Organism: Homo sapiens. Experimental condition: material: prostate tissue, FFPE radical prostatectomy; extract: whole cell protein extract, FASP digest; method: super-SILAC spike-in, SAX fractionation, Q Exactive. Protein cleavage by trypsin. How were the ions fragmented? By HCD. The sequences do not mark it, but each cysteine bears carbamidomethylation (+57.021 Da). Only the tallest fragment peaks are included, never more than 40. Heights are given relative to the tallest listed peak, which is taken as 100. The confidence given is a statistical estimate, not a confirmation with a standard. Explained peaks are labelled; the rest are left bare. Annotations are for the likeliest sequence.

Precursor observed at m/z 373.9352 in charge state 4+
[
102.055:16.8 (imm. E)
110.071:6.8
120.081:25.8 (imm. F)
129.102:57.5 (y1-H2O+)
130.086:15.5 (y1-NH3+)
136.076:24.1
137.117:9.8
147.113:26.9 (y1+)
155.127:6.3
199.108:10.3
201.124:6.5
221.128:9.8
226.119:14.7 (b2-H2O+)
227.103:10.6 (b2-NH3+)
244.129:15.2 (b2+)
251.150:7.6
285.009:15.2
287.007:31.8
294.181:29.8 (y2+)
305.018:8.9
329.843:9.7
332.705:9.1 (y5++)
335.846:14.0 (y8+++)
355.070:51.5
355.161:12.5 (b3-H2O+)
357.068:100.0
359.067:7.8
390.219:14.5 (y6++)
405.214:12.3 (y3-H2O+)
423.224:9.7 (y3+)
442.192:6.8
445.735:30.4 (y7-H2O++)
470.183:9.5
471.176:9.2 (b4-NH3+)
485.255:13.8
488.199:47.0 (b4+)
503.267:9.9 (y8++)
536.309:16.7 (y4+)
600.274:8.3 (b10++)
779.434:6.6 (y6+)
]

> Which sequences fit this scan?
KDEDPEN(deam)KIEFK (0.99)